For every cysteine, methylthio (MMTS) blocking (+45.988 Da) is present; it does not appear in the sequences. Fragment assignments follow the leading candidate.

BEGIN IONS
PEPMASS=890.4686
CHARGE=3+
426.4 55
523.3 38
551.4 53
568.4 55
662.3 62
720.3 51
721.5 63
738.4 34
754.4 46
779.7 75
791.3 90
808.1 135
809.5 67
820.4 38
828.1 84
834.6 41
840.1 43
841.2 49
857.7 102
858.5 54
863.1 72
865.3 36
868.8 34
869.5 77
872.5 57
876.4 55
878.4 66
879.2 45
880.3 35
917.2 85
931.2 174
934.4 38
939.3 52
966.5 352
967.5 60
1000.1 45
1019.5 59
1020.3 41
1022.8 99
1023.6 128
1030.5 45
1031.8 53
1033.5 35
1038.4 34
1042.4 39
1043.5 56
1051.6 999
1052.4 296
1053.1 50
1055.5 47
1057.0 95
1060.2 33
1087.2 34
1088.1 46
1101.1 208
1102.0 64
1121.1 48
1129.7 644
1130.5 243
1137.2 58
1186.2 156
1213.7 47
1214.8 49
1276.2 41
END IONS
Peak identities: 754.4 [y7] | 917.2 [y8] | 1030.5 [y9] | 808.1 [y16^2] | 857.7 [y17^2] | 931.2 [y18^2] | 966.5 [y19^2] | 1022.8 [y20^2] | 1051.6 [y21^2] | 1101.1 [y22^2] | 1129.7 [y23^2] | 1186.2 [y24^2] | 568.4 [b6] | 738.4 [b8] | 809.5 [b9] | 1055.5 [b11] | 791.3 [b9-H2O or y24^3]
Sequence: IGQLGVGLAM[Oxidation]VGGVVNSALYNVDGGHR - 0.99
PTMs: oxidation on M10; Chemical formula: C115H189N35O36S; Share of listed intensity explained: 53%; Bonds covered: 12 of 26; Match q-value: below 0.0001; Protein's organism: Bemisia tabaci; Observed mass: 2668.384 Da

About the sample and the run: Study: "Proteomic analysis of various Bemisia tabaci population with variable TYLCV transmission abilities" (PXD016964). This sample is of Bemisia tabaci origin. Proteins were proteolysed with trypsin. The spectra were recorded on LTQ Orbitrap Velos. Fragment masses are of low resolution, good to about 0.5 m/z.